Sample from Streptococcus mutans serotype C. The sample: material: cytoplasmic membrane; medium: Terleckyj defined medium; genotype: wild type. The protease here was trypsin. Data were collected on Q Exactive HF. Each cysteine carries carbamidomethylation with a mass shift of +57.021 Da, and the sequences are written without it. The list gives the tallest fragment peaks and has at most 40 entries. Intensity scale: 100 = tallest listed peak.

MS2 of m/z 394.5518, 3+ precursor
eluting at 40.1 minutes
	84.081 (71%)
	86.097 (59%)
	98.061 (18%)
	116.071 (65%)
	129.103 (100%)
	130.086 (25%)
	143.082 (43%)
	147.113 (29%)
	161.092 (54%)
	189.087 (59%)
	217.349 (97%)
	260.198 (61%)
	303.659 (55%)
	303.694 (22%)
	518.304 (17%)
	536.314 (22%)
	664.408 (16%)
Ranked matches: {"STSELKFELK": "secure"}
Chemical formula: C53H88N12O18
Monoisotopic mass: 1180.6340 Da
Precursor mass error: -0.3 ppm
Intensity explained: 63%
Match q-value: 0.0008
Protein match: Aspartate-semialdehyde dehydrogenase (asd, P10539)
Organism: Streptococcus mutans
Neutral mass: 1180.634 Da
Stretches of unproven order: S1-T2, S3-L5, F7-E8
Fragment matches:
	84.081 (71%) <imm. K-NH3>
	86.097 (59%) <imm. L/I>
	98.061 (18%) <none>
	116.071 (65%) <none>
	129.103 (100%) <y1-H2O>
	130.086 (25%) <y1-NH3>
	143.082 (43%) <none>
	147.113 (29%) <y1>
	161.092 (54%) <a2>
	189.087 (59%) <b2>
	217.349 (97%) <none>
	260.198 (61%) <y2>
	303.659 (55%) <none>
	303.694 (22%) <none>
	518.304 (17%) <y4-H2O>
	536.314 (22%) <y4>
	664.408 (16%) <y5>